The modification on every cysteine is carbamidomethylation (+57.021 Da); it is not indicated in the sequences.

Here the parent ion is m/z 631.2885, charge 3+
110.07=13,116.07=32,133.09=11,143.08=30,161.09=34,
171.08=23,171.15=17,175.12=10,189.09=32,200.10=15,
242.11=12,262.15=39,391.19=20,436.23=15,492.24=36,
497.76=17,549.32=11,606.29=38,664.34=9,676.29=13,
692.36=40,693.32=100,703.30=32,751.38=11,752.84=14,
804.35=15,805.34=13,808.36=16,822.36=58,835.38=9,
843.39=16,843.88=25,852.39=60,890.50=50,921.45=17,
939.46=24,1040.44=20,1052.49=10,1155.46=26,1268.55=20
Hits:
1. STAQVHLDSMESNTESR (prob. 99%)
Formula: C74H122N24O32S; Source protein: Photoreceptor-specific nuclear receptor (NR2E3, Q9Y5X4); Location: 126-142; Residues whose order the peaks leave open: S1-T2, A3-Q4
Assignments:
H immonium 110.07
a2 161.09
b2-H2O 171.08
y1 175.12
b2 189.09
internal-AQ 200.10
b3-H2O 242.11
y2 262.15
y3 391.19
internal-AQVH 436.23
y4 492.24
y5 606.29
y6-NH3 676.29
y6 693.32
y12²⁺ 703.30
y13²⁺ 752.84
y7-H2O 804.35
y7-NH3 805.34
y14-NH3²⁺ 808.36
y7 822.36
y15-H2O²⁺ 843.39
y15-H2O²⁺ iso1 843.88
y15²⁺ 852.39
b9-H2O 921.45
b9 939.46
y9 1040.44
b10-H2O 1052.49
y10 1155.46
y11 1268.55

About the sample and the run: Source organism: Homo sapiens. The digesting enzyme was trypsin. Fragmentation was done with HCD.